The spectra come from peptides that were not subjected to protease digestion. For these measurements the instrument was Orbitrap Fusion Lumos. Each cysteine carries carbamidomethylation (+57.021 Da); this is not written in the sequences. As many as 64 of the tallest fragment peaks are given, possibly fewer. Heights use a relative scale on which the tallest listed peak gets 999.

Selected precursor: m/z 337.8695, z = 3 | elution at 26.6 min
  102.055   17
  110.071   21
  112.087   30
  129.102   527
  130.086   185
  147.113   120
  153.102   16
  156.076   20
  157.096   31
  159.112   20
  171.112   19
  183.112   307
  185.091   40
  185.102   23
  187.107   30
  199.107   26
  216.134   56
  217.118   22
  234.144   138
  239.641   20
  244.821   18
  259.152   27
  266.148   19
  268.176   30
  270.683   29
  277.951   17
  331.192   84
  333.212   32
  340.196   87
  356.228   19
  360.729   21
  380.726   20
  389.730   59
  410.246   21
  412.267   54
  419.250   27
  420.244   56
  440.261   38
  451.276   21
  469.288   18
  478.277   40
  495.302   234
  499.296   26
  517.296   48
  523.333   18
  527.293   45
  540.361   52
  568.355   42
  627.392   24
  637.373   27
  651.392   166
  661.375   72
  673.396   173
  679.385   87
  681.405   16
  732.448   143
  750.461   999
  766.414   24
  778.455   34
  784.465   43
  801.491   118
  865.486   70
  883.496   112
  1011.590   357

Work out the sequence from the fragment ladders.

A precursor at m/z 337.8695 with charge 3+ means a neutral mass of 1010.587 Da.

From the C-terminus, the y series, with water plus one proton (19.018) as its origin:
y1 147.113: +128.095 = K
y2 234.144: +87.031 = S
y3 333.212: +99.068 = V
y4 420.244: +87.032 = S
y5 517.296: +97.052 = P
y6 673.396: +156.100 = R
y7 801.491: +128.095 = K
Intact peptide (MH+) less the final y ion: 210.10 = a gap that this step does not resolve

b ladder, starting at 1.007 for a proton, read from the N-terminus:
b(n) 495.302: +494.295 = a gap that this step does not resolve
b(n) 679.385: +184.083 = a gap that fits P + S (order open)
b(n) 778.455: +99.070 = V
b(n) 865.486: +87.031 = S
MH+ minus water minus the last b ion: 128.10 = K

Together the steps give [210.10]KRPSVSK, with each open stretch written as its mass.

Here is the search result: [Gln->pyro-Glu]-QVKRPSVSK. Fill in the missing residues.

Gap 210.10 -> [Gln->pyro-Glu]-QV (210.100)
Its calculated mass is 1010.587 Da, and the precursor gives 1010.587.

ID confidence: confident, 99%
Fragment annotation: a7 = 750.461; y1-H2O = 129.102; prec = 1011.590; a2 = 183.112; b4 = 495.302; y1-NH3 = 130.086; y6 = 673.396; a6 = 651.392; y2 = 234.144; y1 = 147.113; y7 = 801.491; b6 = 679.385; b6²⁺ = 340.196; b6-H2O²⁺ = 331.192; b6-H2O = 661.375; b8 = 865.486; b7²⁺ = 389.730; y2-H2O = 216.134; y4 = 420.244; y5 = 517.296; y7-NH3 = 784.465; b4-NH3 = 478.277; internal PS = 185.091; internal RPSV = 440.261; b7 = 778.455; y3 = 333.212; internal PS-CO = 157.096; internal SV = 187.107; Imm-R-NH3 = 112.087; y5²⁺ = 259.152; y2-NH3 = 217.118; b7-H2O²⁺ = 380.726; internal SV-CO = 159.112; b4-NH3²⁺ = 239.641; internal KRPS = 469.288